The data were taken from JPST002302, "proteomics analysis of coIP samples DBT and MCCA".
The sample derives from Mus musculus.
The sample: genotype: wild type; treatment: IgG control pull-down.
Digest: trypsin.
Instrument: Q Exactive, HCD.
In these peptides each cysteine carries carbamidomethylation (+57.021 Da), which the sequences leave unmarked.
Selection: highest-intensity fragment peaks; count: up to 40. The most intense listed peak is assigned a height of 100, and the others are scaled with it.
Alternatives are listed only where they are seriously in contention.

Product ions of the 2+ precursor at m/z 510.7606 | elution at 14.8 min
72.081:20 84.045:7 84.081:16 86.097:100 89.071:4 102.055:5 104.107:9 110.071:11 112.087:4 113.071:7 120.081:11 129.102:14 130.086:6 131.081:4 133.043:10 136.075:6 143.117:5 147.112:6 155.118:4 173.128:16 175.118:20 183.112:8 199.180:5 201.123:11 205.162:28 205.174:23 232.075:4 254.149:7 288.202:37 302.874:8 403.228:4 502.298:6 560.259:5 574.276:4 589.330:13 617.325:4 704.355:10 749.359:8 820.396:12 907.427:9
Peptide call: LSACSVDIR
Confidence in the match: 99%
PTMs: only the fixed ones; Calculated mass: 1019.5070 Da; Explained intensity: 59%; Bond coverage: 8 of 8; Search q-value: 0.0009; Taxon: Mus musculus; Neutral mass: 1019.507 Da; Residues the ladder does not order: none
Fragment assignments: imm(V) = 72.081; imm(L/I) = 86.097; imm(R-NH3) = 112.087; imm(C(cam)) = 133.043; a(2)+ = 173.128; y(1)+ = 175.118; b(2)-H2O+ = 183.112; b(2)+ = 201.123; int AC = 232.075; b(3)-H2O+ = 254.149; y(2)+ = 288.202; y(3)+ = 403.228; y(4)+ = 502.298; y(5)+ = 589.330; y(6)+ = 749.359; y(7)+ = 820.396; y(8)+ = 907.427